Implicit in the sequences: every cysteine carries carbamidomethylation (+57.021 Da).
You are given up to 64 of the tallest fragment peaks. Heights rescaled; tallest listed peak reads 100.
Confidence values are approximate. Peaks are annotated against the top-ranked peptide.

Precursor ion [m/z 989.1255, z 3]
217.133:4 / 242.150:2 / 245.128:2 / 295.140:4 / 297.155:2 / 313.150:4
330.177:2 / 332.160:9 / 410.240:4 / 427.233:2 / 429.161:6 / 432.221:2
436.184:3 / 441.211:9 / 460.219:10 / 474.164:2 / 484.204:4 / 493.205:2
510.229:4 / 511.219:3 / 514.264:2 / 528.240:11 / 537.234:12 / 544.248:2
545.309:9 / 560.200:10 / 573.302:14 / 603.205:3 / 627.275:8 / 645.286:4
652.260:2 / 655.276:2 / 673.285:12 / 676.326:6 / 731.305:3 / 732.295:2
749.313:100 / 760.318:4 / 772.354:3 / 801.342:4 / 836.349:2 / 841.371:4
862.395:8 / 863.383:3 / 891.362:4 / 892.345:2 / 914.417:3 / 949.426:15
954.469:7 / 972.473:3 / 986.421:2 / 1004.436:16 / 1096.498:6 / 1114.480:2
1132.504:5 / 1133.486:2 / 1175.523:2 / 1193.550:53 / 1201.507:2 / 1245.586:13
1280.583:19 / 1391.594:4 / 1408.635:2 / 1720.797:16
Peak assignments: 436.184: y3 +CEK, 537.234: y4 +T, 652.260: y5 +D, 749.313: y6 +P, 862.395: y7 +I, 949.426: y8 +S, 1096.498: y9 +F, 1193.550: y10 +P, 1280.583: y11 +S, 1408.635: y12 +Q, 1720.797: y15 +PSQ, 242.150: b3 +GAL, 410.240: b5 +PA, 573.302: b6 +Y, 1132.504: b11, 1245.586: b12 +I, 731.305: y6-H2O, 1114.480: b11-H2O, 545.309: a6, 217.133: internal PF-CO, 245.128: internal PF, 295.140: internal PSQ-H2O, 313.150: internal PSQ, 332.160: internal PAY, 429.161: internal PDTD, 441.211: internal PSQQ, 460.219: internal QSPF, 474.164: internal PDTC, 528.240: internal PSQQS, 560.200: internal PDTDM, 603.205: internal PDTCE, 645.286: internal PAYPDT, 673.285: internal PDTDMI
Possible identities:
1) GALPAYPDTDMIPSQQSPFSIPDTCEK: 0.99
Modifications: only the fixed ones
Chemical formula: C129H197N31O45S2
Monoisotopic mass: 2964.3521 Da
Intensity explained: 78%
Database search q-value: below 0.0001
Protein: Cryptochrome DASH (SMACR_01274, A0A8S8ZWB4)
Taxon: Sordaria macrospora
Measured neutral mass: 2964.355 Da

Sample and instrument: Sample: Sordaria macrospora. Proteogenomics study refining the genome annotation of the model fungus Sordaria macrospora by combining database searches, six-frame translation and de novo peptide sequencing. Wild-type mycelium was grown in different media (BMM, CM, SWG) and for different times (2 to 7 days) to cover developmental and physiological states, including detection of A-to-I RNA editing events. The sample: strain: R19027 (wild type); genotype: wild type; genome: PRJNA391581; material: mycelium; time: 7 days; medium: BMM liquid medium; method: trypsin digestion, pH 8. Peptides were produced with trypsin as the protease.